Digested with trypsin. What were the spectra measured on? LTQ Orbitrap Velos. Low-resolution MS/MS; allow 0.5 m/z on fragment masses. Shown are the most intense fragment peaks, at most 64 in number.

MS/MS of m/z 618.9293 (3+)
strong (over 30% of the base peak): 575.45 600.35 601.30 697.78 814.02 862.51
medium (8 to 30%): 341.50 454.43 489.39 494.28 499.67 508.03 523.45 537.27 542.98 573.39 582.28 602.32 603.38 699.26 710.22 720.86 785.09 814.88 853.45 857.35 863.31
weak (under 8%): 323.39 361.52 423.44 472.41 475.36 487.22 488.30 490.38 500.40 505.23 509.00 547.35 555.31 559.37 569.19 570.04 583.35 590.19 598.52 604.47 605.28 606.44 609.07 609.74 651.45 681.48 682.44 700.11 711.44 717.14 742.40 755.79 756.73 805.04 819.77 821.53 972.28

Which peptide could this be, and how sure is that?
{"MPWSMLHDFSEAVC(+45.99)R": "99%"}

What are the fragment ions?
494.28 y4, 499.67 b8++, 542.98 y13+++, 555.31 y9++, 573.39 b9++, 575.45 y14+++, 681.48 b11++, 710.22 y6, 720.86 y12++, 814.02 y13++, 853.45 y14-H2O++, 857.35 y7, 862.51 y14++, 972.28 y8

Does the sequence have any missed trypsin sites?
It has none.

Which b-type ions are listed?
b8, b9 and b11.